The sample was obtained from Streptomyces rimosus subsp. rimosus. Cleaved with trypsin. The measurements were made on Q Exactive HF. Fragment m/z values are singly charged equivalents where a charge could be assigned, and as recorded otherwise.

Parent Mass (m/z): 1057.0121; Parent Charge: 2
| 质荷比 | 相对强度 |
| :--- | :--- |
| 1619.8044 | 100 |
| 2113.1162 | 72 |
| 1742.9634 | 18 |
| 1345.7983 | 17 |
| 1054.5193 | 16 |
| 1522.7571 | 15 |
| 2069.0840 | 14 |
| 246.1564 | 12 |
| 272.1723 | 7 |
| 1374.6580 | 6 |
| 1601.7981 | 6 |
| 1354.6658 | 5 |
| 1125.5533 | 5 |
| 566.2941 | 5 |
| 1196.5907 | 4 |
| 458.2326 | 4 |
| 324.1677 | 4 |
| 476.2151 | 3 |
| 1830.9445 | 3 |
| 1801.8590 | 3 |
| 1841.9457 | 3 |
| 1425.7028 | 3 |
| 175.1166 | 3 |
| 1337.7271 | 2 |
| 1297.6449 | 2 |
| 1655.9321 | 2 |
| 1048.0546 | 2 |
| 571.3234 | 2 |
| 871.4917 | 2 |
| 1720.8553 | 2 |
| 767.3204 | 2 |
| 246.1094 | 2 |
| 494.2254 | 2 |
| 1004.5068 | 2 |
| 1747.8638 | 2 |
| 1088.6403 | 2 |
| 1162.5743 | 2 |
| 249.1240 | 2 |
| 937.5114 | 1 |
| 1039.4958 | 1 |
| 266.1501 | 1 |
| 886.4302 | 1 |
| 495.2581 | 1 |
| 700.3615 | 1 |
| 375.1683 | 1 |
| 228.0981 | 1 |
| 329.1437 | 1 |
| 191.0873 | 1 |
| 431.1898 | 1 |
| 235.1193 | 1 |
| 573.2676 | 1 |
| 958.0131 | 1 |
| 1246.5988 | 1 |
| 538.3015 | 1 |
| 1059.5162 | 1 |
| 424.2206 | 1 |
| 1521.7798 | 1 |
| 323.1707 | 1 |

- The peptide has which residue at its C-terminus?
  Arginine, i.e. R.

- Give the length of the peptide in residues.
  22 amino acid residues.

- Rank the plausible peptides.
  SGTFTPPAGTAAPAGEEIPDAR, 99%

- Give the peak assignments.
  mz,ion
175.1166,y1
246.1564,y2
458.2326,y4
571.3234,y5
700.3615,y6
886.4302,y8
1054.5193,y10
1125.5533,y11
1196.5907,y12
1297.6449,y13
1354.6658,y14
1425.7028,y15
1522.7571,y16
1619.8044,y17
1720.8553,y18
246.1094,b3
494.2254,b5
1059.5162,b12
1601.7981,y17-H2O
1004.5068,y21-H2O(2+)
228.0981,b3-H2O
375.1683,b4-H2O
476.2151,b5-H2O
573.2676,b6-H2O
249.1240,internal-TF
266.1501,internal-PPA
323.1707,internal-PPAG
424.2206,internal-PPAGT
495.2581,internal-PPAGTA

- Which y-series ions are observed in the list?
  y1, y2, y4, y5, y6, y8, y10, y11, y12, y13, y14, y15, y16, y17 and y18.